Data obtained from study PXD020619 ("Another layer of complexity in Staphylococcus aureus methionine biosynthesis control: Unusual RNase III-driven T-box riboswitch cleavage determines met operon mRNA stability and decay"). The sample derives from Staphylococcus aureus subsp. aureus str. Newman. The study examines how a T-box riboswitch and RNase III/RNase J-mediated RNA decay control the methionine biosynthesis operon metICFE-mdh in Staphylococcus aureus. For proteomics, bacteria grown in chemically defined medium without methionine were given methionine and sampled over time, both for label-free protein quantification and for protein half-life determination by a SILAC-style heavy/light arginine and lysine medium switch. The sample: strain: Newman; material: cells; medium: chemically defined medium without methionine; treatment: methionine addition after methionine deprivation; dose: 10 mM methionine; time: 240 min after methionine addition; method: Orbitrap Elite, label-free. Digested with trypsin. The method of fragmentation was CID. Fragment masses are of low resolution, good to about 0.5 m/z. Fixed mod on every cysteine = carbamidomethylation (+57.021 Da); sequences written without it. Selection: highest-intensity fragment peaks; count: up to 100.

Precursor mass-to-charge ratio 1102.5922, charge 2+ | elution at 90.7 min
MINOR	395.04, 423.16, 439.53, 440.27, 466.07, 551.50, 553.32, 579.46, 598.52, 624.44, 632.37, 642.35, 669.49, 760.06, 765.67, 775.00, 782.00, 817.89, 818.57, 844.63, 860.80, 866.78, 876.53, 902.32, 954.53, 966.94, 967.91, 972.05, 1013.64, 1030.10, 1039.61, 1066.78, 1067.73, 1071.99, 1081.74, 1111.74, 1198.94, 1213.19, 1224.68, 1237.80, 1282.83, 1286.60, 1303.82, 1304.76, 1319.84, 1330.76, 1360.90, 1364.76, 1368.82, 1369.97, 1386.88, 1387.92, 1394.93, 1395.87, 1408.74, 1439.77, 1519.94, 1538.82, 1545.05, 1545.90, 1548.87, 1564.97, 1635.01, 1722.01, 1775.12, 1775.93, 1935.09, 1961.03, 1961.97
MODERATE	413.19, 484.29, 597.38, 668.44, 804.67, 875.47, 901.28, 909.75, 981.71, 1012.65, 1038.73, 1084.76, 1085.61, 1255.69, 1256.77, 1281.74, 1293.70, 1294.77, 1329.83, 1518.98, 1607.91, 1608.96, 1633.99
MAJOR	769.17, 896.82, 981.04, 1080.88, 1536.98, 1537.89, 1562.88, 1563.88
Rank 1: [+26.0157]-TGIDALAPALGSVHGPYKGEPK
Assignment confidence: favoured
Observed mass: 2203.170 Da
Ions assigned: b4 at 413.19; b5 at 484.29; b6-H2O at 579.46; b6 at 597.38; b6 isotope at 598.52; b7 at 668.44; b7 isotope at 669.49; y15²⁺ at 769.17; y16²⁺ at 804.67; y8 at 875.47; y8 isotope at 876.53; y18²⁺ at 896.82; b20²⁺ at 981.04; y9 at 1012.65; y9 isotope at 1013.64; y10 at 1111.74; y12 at 1255.69; y12 isotope at 1256.77; b14 at 1329.83; b14 isotope at 1330.76; b15 at 1386.88; b15 isotope at 1387.92; y14 at 1439.77; y15 at 1536.98; y15 isotope at 1537.89; y16 at 1607.91; y16 isotope at 1608.96; b18 at 1775.12; b18 isotope at 1775.93; b20 at 1961.03; b20 isotope at 1961.97